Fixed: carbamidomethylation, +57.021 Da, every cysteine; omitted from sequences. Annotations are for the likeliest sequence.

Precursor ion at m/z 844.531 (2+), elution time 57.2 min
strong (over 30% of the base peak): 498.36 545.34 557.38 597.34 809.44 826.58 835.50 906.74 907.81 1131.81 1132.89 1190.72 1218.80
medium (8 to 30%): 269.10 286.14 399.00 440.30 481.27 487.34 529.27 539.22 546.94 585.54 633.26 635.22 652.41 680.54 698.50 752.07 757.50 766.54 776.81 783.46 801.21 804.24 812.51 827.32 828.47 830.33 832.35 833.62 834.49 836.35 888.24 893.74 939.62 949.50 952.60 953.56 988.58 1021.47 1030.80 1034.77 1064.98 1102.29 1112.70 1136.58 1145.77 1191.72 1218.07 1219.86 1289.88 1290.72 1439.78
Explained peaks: y4 at 498.36, y5 +V at 597.34, y7 +LV at 809.44, y8 +P at 906.74, y9 +K at 1034.77, y10 +P at 1131.81, y11 +S at 1218.80, y12 +A at 1289.88, y14 2+ +EL at 766.54, b3 +GVE at 286.14, b6 +LAS at 557.38, b9 2+ +PKP at 440.30, b12 +LVV at 1190.72, b6-H2O at 539.22, a6 at 529.27, b15 2+ or y14-H2O 2+ at 757.50, precursor-H2O 2+ at 835.50, y8 iso1 at 907.81, y10 iso1 at 1132.89, b12 iso1 at 1191.72, y11 iso1 at 1219.86, y12 iso1 at 1290.72
Ranking: {"GVELASPKPLVVPILR": "near certain"}
Calculated monoisotopic mass: 1687.0396 Da; Matched intensity: 51%; Cleavages seen: 10 of 15; Precursor neutral mass: 1687.047 Da

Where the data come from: This one is from Cutibacterium granulosum DSM 20700. Protein digestion was performed with trypsin. The peptide ions were fragmented by CID; the mass spectrometer was Orbitrap Fusion Lumos. MS2 resolution: low (0.5 m/z tolerance).